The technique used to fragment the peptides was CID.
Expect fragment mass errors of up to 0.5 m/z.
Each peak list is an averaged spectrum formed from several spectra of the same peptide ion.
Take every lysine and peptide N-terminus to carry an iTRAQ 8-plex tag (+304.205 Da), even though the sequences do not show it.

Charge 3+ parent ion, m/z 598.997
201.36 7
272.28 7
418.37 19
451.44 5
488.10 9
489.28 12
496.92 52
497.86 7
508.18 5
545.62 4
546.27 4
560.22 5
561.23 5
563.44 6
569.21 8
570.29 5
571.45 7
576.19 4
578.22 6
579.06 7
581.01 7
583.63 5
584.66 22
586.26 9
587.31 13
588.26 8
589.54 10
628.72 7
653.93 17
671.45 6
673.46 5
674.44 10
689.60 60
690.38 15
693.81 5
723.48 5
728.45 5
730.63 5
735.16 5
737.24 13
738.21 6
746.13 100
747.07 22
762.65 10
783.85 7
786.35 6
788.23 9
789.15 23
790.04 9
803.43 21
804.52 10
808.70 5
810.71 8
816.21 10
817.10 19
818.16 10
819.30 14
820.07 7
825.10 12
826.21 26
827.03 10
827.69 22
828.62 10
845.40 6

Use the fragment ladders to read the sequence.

The precursor sits at m/z 598.997 with charge 3+, so the neutral mass is 1793.969 Da.

For the y series, read from the C-terminus and start from water plus a proton (19.018):
y2 272.28: +253.26 = a gap, perhaps P + R
y ion 586.26: +313.98 = a gap, perhaps Q + W
y ion 788.23: +201.97 = a gap, perhaps A + M, or C + V, or D + S, or T + T
y ion 845.40: +57.17 = G
From the last y ion to the whole peptide (MH+): 949.58 = residues left unassigned

b series, N-terminal end first, starting from the mass of a proton (1.007):
b1 418.37: +417.36 = L/I with the terminal +304.21
b2 489.28: +70.91 = A
b3 546.27: +56.99 = G
b4 674.44: +128.17 = Q
b5 803.43: +128.99 = E

The complement of y 845.40 lies 147.15 from b 803.43: F

Partial sequence: LAGQEFG[201.97 Da][313.98 Da][253.26 Da]. I and L are not distinguished.

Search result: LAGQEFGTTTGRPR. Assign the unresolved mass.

- TT: calculated 202.095, observed 201.97
- TGR: calculated 314.170, observed 313.98
- PR: calculated 253.154, observed 253.26
Peptide mass: 1793.969 Da (calculated).

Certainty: near certain
Annotation:
y2 272.28
y5 586.26
y7 788.23
y8 845.40
y9++ 496.92
y10++ 561.23
y12++ 653.93
y13++ 689.60
b1 418.37
b2 489.28
b3 546.27
b4 674.44
b5 803.43
b12++ 762.65
b5 M+1 804.52